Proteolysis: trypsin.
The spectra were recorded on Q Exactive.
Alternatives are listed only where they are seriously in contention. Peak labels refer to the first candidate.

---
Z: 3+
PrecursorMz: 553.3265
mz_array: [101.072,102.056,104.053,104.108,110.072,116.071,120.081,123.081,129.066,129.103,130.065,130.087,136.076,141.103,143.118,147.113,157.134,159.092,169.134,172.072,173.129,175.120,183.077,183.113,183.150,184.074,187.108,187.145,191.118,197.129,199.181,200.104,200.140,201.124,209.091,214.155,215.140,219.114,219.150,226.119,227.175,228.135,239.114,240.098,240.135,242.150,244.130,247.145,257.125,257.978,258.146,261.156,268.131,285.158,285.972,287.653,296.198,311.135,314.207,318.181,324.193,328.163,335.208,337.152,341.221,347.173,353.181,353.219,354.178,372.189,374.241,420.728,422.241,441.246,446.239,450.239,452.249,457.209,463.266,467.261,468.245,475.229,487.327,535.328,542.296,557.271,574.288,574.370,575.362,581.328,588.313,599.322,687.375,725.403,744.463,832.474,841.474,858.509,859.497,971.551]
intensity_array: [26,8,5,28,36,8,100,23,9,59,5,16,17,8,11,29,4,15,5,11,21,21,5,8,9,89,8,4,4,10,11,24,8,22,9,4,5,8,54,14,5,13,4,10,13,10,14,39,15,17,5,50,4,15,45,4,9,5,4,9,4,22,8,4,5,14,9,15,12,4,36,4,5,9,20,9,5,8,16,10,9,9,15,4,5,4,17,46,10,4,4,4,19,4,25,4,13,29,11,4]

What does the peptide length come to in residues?
Peptide length = 15 residues.

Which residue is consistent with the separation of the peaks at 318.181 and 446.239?
Measured gap 128.058 versus residue mass 128.059: a match to glutamine (Q).

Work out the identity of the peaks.
| m/z | ion |
|---|---|
| 147.113 | y1 |
| 261.156 | y2 |
| 374.241 | y3 |
| 487.327 | y4 |
| 744.463 | y7 |
| 858.509 | y8 |
| 247.145 | b2 |
| 318.181 | b3 |
| 446.239 | b4 |
| 687.375 | b6 |
| 129.103 | y1-18 |
| 130.087 | y1-17 |
| 244.130 | y2-17 |
| 841.474 | y8-17 |
| 557.271 | b5-17 |
| 219.150 | a2 |
| 240.135 | internal GLS-18 |
| 258.146 | internal GLS |
| 285.158 | internal LNG |
| 296.198 | internal LSL-18 |
| 314.207 | internal LSL |
| 328.163 | internal AQQ |
| 341.221 | internal LLN |
| 347.173 | internal FAQ |
| 372.189 | internal NGLS |
| 441.246 | internal AQQL |
| 475.229 | internal FAQQ |
| 101.072 | imm Q |
| 120.081 | imm F |

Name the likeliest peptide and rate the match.
VFAQQLLNGLSLLNK
Confidence: 99%

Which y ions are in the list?
y1, y2, y3, y4, y7 and y8.

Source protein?
Protein kinase Yak1 (prk-2, Q7SBT7), residues 457 to 471.

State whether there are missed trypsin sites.
None were missed.

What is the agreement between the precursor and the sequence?
Theoretical m/z = 553.3260, thus error = +0.8 ppm.